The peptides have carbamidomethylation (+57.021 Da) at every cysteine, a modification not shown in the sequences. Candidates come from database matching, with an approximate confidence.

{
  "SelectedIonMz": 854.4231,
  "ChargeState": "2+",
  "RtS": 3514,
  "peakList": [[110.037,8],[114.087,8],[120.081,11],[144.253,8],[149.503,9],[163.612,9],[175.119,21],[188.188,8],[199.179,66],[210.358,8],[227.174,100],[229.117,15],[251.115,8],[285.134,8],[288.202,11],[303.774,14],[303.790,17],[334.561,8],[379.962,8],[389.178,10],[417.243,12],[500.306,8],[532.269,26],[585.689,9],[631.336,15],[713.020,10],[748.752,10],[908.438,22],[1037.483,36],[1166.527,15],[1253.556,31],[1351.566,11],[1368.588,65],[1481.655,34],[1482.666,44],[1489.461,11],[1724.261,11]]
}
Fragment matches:
175.119: y1 +R
288.202: y2 +L
417.243: y3 +E
532.269: y4 +D
631.336: y5 +V
908.438: y7 +NY
1037.483: y8 +E
1166.527: y9 +E
1253.556: y10 +S
1368.588: y11 +D
1481.655: y12 +I
227.174: b2 +IL
1351.566: y11-NH3
199.179: a2
229.117: int. ID
1482.666: y12 M+1
Candidate peptides:
#1 ILIDSEENYVDELR - almost certain, 99%
Matched intensity: 72%
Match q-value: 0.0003
Protein: Titin-like isoform X3 (LOC116288075, A0A6P8HDK5)

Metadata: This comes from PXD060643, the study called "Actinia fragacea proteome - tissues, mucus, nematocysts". Material from Actinia fragacea was analysed. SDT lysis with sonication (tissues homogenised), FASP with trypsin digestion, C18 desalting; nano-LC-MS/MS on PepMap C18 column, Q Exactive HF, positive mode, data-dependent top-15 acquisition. Protease used: trypsin. Data were collected with HCD fragmentation on Q Exactive HF.